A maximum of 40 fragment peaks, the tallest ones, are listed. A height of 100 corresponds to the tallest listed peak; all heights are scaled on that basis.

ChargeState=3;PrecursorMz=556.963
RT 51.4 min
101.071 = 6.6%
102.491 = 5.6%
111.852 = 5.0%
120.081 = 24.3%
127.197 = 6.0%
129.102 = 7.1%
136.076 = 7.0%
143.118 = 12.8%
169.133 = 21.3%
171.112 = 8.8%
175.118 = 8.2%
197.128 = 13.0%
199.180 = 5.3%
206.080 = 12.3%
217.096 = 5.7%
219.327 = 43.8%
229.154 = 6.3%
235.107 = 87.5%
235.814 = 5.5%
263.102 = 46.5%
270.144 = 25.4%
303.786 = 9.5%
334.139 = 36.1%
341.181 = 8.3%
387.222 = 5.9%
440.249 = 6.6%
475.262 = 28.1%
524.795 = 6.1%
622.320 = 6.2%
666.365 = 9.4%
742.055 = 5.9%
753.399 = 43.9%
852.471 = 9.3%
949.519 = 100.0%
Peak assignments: {"immonium F": 120.081, "internal-AV-28": 143.118, "internal-VP-28": 169.133, "internal-AV": 171.112, "y(1)": 175.118, "internal-VP": 197.128, "a(2)": 235.107, "b(2)": 263.102, "b(3)": 334.139, "internal-PVSG": 341.181, "internal-VSTV": 387.222, "y(9)(2+)": 475.262, "y(10)(2+)": 524.795, "y(6)": 666.365, "y(7)": 753.399, "y(8)": 852.471, "y(9)": 949.519}
Leading candidate: DFAVSTVPVSGPSHLR (0.99)
Modifications: none
Molecular formula: C74H117N21O23
Theoretical neutral mass: 1667.8631 Da
Backbone bonds with an ion: 8 of 15
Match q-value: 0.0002
Protein match: Putative hydrolase DDAH2 (DDAH2, O95865)
Location: 158-173
Taxon: Homo sapiens
Order taken from the database: D1-F2, V4-T6, G11-L15

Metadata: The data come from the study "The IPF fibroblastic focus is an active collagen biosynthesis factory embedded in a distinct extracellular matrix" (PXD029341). Source species: Homo sapiens. Sample conditions: material: lung tissue, laser capture microdissected; clinical group: idiopathic pulmonary fibrosis. The sample was digested using trypsin. Fragmentation: HCD; instrument: Q Exactive HF.